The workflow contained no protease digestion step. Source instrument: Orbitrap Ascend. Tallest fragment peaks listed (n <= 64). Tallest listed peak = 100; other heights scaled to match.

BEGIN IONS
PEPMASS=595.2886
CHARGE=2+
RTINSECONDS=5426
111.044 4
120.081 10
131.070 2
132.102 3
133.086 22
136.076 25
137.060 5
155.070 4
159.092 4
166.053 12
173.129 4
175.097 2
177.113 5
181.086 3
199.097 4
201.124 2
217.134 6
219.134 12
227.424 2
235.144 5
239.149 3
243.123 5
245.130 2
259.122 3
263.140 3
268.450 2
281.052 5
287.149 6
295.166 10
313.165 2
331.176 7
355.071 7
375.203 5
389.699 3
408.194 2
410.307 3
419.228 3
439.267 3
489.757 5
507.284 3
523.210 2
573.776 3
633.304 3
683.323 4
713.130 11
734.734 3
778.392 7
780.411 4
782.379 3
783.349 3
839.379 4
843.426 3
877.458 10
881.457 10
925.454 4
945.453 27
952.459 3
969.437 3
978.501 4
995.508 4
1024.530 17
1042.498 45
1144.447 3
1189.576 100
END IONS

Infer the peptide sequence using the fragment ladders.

Precursor (2+) at m/z 595.2886: neutral mass 1188.563 Da.

From a start of water plus a proton (19.018), the y ions read from the C-terminal end:
y1 166.053: +147.035 = M(+15.99)
y? 683.323: +517.270 = a gap, not read here
y? 945.453: +262.130 = a gap consistent with V + Y
y? 1042.498: +97.045 = P
From the last y ion to the intact peptide (MH+): 147.07 = F

b series | from N-terminus | start H+ (1.007):
b2 245.130: +244.123 = a gap consistent with F + P, or L/I + M
b3 408.194: +163.064 = Y
b? 778.392: +370.198 = a gap, not read here
b? 925.454: +147.062 = F
b? 1024.530: +99.076 = V
From: last b ion; to: whole peptide (MH+ - H2O); difference: 147.03 = M(+15.99)

The complement of y 683.323 lies 99.06 from b 408.194: V
The complement of y 683.323 lies 271.14 from b 778.392: a gap consistent with D + R

Combined: FPYV(271.14 Da)FVM(ox). These steps give only the mass of each gap.

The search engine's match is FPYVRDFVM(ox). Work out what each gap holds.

- RD: calculated 271.128, observed 271.14
Calculated mass 1188.564 Da; observed 1188.563 Da.

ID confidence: near certain
Fragment matches:
* 120.081 = imm. F
* 136.076 = imm. Y
* 166.053 = y1
* 201.124 = y2-CH4SO
* 217.134 = a2
* 245.130 = b2
* 389.699 = b6 2+
* 408.194 = b3
* 683.323 = y5
* 778.392 = b6
* 881.457 = y7-CH4SO
* 925.454 = b7
* 945.453 = y7
* 978.501 = y8-CH4SO
* 1024.530 = b8
* 1042.498 = y8
* 1189.576 = p